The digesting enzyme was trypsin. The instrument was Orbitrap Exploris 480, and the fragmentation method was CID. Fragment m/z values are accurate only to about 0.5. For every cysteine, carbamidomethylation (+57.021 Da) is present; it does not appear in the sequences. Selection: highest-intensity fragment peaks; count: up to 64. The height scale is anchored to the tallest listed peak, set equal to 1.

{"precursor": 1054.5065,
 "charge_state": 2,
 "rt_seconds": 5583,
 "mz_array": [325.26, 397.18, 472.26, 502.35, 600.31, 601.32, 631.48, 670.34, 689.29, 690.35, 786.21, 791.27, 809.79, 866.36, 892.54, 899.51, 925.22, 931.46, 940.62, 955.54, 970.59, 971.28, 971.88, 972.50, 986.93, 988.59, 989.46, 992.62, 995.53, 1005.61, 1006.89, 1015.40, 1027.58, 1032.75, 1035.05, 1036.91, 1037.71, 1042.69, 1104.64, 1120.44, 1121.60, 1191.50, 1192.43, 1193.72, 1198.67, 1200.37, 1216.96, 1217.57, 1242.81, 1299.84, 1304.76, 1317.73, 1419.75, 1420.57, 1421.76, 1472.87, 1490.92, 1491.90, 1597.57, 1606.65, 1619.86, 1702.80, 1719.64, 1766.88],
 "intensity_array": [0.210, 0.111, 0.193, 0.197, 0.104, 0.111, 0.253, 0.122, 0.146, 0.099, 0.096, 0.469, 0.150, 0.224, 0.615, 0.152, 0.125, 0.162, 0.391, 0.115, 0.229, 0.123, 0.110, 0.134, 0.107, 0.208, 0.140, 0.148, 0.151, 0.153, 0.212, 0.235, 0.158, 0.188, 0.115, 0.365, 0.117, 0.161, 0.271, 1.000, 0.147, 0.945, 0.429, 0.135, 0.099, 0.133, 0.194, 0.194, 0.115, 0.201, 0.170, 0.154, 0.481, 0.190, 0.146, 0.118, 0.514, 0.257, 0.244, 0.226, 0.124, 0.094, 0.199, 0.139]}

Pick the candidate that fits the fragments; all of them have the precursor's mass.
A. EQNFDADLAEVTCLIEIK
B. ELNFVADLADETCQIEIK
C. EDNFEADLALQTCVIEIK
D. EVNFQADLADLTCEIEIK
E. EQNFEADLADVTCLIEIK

D. Matched b and y fragment ions: 4 for A, 4 for B, 5 for C, 18 for D and 3 for E.

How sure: 99%
Peak assignments:
mz,ion
325.26,b3-H2O
472.26,b4-H2O
502.35,y4
600.31,b5-H2O
601.32,b5-NH3
631.48,y5
689.29,b6
786.21,b7-H2O
791.27,y6
892.54,y7
899.51,b8-H2O
940.62,y16++
970.59,b9-H2O
988.59,b9
989.46,b9 M+1
1005.61,y8
1120.44,y9
1121.60,y9 M+1
1191.50,y10
1192.43,y10 M+1
1198.67,b11-H2O
1304.76,y11
1317.73,b12
1419.75,y12
1420.57,y12 M+1
1490.92,y13
1491.90,y13 M+1
1606.65,b14
1702.80,b15-NH3
1719.64,b15